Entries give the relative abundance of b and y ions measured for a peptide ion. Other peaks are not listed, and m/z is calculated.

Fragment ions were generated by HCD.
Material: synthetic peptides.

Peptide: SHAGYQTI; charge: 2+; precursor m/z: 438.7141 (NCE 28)
132.102 868 y1
225.098 889 b2
233.150 818 y2
296.135 429 b3
322.643 121 b6 2+
353.157 311 b4
373.167 121 b7 2+
516.220 883 b5
644.279 999 b6
745.326 397 b7

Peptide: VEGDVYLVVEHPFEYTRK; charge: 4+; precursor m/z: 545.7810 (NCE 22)
147.113 19 y1
229.118 210 b2
284.166 25 y4 2+
401.167 64 b4
435.891 53 y10 3+
468.914 145 y11 3+
470.748 34 y7 2+
500.235 152 b5
506.609 145 y12 3+
539.277 106 y8 2+
560.963 53 y13 3+
593.986 60 y14 3+
603.799 169 y9 2+
632.328 24 y15 3+
651.335 258 y16 3+
653.333 837 y10 2+
663.298 357 b6
694.349 99 y17 3+
702.867 999 y11 2+
759.409 426 y12 2+
776.383 186 b7
840.941 153 y13 2+
875.451 26 b8
940.489 29 y7

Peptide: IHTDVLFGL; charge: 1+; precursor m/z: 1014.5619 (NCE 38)
189.123 11 y2
251.150 999 b2
336.192 14 y3
352.198 156 b3
467.225 401 b4
566.293 272 b5
679.377 31 b6
883.467 11 b8
901.478 6 y8

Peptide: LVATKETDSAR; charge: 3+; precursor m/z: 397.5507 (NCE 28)
175.119 48 y1
213.160 150 b2
333.188 133 y3
403.704 334 y7 2+
448.215 54 y4
454.228 222 y8 2+
489.746 999 y9 2+
539.280 354 y10 2+
549.263 198 y5
678.305 389 y6
806.400 129 y7
907.448 32 y8